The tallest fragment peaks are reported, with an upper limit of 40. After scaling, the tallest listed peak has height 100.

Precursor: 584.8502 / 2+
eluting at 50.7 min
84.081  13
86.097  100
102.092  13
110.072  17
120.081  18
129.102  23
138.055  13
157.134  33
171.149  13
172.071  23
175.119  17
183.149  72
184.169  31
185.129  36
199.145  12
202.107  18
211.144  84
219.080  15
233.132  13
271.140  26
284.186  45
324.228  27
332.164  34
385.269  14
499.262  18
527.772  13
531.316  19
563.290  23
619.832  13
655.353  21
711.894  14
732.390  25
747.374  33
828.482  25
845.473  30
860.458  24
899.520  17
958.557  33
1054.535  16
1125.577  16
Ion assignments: 531.316: y5 | 732.390: y7 +SN | 845.473: y8 +I | 958.557: y9 +I | 211.144: b2 +PL | 324.228: b3 +I | 129.102: y1-H2O | 183.149: a2 | 84.081: imm. K-NH3 | 86.097: imm. L/I
Sequence: PLIISNPTVSK (75%)

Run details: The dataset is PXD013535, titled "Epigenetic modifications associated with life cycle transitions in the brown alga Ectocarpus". The sample was obtained from Ectocarpus siliculosus. Recorded for this sample: strain: Ec32; material: histones from isolated nuclei; extract: acid-extracted histones, SDS-PAGE gel band, protease digest. Proteolysis: trypsin. Instrument: Q Exactive HF-X (fragmentation by HCD).